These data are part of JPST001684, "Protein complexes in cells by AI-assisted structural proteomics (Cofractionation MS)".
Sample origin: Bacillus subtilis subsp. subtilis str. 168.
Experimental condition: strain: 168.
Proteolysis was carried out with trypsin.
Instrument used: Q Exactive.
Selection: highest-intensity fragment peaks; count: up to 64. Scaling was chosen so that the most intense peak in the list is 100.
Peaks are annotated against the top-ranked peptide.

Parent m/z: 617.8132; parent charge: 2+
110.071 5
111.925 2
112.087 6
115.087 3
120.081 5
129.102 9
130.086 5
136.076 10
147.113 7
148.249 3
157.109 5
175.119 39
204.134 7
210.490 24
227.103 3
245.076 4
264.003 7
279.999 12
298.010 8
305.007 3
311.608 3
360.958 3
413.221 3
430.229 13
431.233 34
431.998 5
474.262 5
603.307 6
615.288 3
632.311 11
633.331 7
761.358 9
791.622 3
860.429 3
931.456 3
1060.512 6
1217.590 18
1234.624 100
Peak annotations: 112.09 -> Imm-R-NH3, 120.08 -> Imm-F, 157.11 -> y1-H2O, 175.12 -> y1, 474.26 -> y4, 603.31 -> y5, 615.29 -> b6-NH3, 632.31 -> b6, 761.36 -> b7, 860.43 -> b8, 931.46 -> b9, 1060.51 -> b10
Best candidate: RGVGFDEVAER [secure]
Modifications: none
Elemental formula: C52H83N17O18
Calculated mass: 1233.6102 Da
Share of listed intensity explained: 25%
Backbone bonds with an ion: 5 of 10
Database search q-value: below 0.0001
Source protein: Uncharacterized HTH-type transcriptional regulator YugG (yugG, O05236)
Position in protein: 79-89